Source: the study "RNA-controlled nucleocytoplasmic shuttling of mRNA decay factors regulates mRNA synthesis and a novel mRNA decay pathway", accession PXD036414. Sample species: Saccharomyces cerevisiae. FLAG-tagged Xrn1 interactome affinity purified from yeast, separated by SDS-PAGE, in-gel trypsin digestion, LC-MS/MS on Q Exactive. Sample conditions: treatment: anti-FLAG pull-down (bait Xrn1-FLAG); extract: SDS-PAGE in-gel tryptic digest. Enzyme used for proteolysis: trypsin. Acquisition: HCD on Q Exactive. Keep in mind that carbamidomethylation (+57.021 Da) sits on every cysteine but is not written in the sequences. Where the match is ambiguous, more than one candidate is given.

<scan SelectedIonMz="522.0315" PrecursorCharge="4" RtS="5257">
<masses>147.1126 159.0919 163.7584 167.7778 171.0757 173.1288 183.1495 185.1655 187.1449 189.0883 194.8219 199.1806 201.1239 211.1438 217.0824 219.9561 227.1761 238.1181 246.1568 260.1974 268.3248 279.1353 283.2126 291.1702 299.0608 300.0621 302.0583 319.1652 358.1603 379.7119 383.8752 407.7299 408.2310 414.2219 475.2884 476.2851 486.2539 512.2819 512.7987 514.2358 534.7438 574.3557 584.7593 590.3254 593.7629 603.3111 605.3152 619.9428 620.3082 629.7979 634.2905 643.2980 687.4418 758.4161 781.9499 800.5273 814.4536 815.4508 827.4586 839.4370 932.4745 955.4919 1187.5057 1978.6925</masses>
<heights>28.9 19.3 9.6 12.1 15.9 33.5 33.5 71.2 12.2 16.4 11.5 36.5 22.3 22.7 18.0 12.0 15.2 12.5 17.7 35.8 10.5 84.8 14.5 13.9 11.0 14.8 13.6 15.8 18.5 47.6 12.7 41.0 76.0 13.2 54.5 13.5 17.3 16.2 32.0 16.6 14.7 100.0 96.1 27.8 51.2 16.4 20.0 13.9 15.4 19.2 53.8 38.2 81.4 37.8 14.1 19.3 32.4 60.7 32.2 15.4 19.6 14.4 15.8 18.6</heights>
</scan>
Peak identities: 147.1126 = y1 +K, 260.1974 = y2 +L, 475.2884 = y4 +SQ, 574.3557 = y5 +V, 687.4418 = y6 +L, 800.5273 = y7 +I, 593.7629 = b11++, 643.2980 = b12++ +V, 584.7593 = b11-H2O++, 634.2905 = b12-H2O++
Best match: LKDDHSGCTATVILVSQLK (probable, 90%)
Precursor error: +1.6 ppm
Cleavages seen: 7 of 18
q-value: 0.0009
Neutral mass: 2084.097 Da
Order taken from the database: L1-T11, S16-Q17